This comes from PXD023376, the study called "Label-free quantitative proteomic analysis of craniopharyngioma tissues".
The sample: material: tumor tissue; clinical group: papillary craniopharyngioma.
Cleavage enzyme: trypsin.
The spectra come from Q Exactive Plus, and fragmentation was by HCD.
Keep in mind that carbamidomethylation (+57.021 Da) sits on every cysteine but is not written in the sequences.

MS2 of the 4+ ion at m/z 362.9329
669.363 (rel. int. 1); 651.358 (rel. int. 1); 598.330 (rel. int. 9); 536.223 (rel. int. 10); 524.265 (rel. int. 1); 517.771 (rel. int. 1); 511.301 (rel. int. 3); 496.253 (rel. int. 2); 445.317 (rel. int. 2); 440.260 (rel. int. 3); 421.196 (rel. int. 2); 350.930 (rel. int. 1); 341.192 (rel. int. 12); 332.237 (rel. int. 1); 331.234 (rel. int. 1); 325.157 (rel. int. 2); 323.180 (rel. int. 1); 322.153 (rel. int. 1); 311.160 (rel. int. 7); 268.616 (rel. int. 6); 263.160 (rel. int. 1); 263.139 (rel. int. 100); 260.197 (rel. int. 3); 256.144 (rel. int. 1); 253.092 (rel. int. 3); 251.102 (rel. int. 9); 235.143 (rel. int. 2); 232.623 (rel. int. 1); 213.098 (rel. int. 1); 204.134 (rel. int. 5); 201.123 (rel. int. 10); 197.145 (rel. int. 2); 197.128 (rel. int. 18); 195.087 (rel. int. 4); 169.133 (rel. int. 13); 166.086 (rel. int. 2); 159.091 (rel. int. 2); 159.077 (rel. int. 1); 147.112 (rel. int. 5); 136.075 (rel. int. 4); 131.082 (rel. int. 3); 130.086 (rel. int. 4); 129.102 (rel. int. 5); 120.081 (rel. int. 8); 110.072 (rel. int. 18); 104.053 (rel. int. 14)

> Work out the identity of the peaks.
y1 = 147.112; y2 = 204.134; y3 = 341.192; y4 = 440.260; y5 = 511.301; y6 = 598.330; y7 = 669.363; y10 2+ = 517.771; y1-H2O = 129.102; y1-NH3 = 130.086; y3-H2O = 323.180; y7-H2O = 651.358; PWH internal = 421.196; PWHD internal = 536.223; immonium M = 104.053; immonium H = 110.072; immonium W = 159.091

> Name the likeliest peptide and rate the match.
MPWHDIASAVHGK
ID confidence: confident

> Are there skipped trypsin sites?
Zero.

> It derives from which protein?
Phospholipase D1 (PLD1, Q13393), residues 676 to 688.